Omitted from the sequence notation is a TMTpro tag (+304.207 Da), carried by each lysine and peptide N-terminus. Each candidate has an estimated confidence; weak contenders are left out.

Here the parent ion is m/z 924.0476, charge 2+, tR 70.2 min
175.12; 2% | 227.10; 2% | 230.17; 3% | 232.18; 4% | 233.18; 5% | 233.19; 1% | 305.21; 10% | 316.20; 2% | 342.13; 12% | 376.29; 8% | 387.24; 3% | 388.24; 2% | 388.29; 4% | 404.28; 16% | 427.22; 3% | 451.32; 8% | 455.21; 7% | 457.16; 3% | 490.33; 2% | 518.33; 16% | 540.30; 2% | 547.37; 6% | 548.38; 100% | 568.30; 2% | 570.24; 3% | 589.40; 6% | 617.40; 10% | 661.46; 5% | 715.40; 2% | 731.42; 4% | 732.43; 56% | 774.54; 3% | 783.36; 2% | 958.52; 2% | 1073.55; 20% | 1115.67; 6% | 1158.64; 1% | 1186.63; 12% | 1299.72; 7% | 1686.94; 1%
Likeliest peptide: VNVDPEDLIPK [confident]
Mods: only the fixed ones; Theoretical neutral mass: 1846.0697 Da; Explained intensity: 87%; Backbone bonds with an ion: 9 of 10; Protein's organism: Mus musculus; Measured neutral mass: 1846.081 Da; Order taken from the database: P5-E6
Ions assigned: y2 = 548.38 | b4 = 732.43 | b7 = 1073.55 | b1 = 404.28 | b2 = 518.33 | int(DPE) = 342.13 | b8 = 1186.63 | b3 = 617.40 | whole tag = 305.21 | a1 = 376.29 | y1 = 451.32 | int(PEDL) = 455.21 | b9 = 1299.72 | y7 = 1115.67 | a3 = 589.40 | y3 = 661.46 | int(DPED) = 457.16 | y4 = 774.54 | b6 = 958.52 | int(PE) = 227.10 | b4-NH3 = 715.40 | int(PEDLI) = 568.30 | a2 = 490.33 | a8 = 1158.64

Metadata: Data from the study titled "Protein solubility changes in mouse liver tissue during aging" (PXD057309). Biological source: Mus musculus. Conditions of this sample: run type: fraction series; material: liver; fraction: 40. Digestion was done with trypsin. Mass spectrometer Orbitrap Exploris 480, fragmentation HCD.